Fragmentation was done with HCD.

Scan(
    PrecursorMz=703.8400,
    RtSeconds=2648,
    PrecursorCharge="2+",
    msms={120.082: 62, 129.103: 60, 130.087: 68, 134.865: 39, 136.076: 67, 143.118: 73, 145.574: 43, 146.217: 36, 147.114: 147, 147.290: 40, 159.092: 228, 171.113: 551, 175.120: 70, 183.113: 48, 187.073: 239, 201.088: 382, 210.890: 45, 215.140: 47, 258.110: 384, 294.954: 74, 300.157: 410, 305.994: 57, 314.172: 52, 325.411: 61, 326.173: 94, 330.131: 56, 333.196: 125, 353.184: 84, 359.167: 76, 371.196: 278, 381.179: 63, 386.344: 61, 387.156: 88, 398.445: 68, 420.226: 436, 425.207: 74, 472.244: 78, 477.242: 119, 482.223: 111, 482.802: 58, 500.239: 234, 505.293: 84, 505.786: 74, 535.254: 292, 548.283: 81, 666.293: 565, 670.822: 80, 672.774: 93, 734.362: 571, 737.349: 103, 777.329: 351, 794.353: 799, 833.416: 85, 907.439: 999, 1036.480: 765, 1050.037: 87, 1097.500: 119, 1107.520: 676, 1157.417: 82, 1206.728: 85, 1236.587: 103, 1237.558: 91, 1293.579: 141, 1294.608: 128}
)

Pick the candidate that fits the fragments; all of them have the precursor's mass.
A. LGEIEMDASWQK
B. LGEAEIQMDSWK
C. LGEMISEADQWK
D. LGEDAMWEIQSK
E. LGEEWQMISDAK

B, namely LGEAEIQMDSWK.

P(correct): 99%
Peak identities: 129.103 y1-H2O, 130.087 y1-NH3, 143.118 a2, 147.114 y1, 159.092 W immonium, 171.113 b2, 187.073 internal GE, 201.088 internal EA, 258.110 internal GEA, 300.157 b3, 314.172 internal AEI, 330.131 internal EAE, 333.196 y2, 353.184 b4-H2O, 371.196 b4, 387.156 internal GEAE, 420.226 y3, 472.244 a5, 482.223 b5-H2O, 500.239 b5, 535.254 y4, 666.293 y5, 777.329 y6-NH3, 794.353 y6, 907.439 y7, 1036.480 y8, 1107.520 y9, 1293.579 y11